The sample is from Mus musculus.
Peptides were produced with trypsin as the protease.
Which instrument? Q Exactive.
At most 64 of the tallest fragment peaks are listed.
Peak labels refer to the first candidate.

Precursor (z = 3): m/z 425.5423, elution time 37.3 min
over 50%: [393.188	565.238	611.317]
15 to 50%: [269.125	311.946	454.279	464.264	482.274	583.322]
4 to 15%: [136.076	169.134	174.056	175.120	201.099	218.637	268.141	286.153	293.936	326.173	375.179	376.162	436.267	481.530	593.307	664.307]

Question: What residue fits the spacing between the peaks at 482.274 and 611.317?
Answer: The gap comes to 129.043. The residue that fits is glutamate (E), residue mass 129.043.

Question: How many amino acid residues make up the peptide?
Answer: Its length is 10 residues.

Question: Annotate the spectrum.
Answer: b5 = 611.317 | y4 = 565.238 | y2 = 393.188 | a5 = 583.322 | b4-H2O = 464.264 | b4 = 482.274 | b2-NH3 = 269.125 | a4 = 454.279 | b2 = 286.153 | b5-H2O = 593.307 | y1 = 175.120 | y5 = 664.307 | b2-H2O = 268.141 | y2-NH3 = 376.162 | y2-H2O = 375.179 | internal PVE = 326.173

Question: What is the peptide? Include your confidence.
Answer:
* ERPVEVGDW[Dioxidation]R (0.90)

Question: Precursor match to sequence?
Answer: Theoretical m/z = 425.5423, thus error = 0.0 ppm.

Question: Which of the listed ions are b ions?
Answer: b2, b4 and b5.

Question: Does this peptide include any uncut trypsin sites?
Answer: The peptide contains none.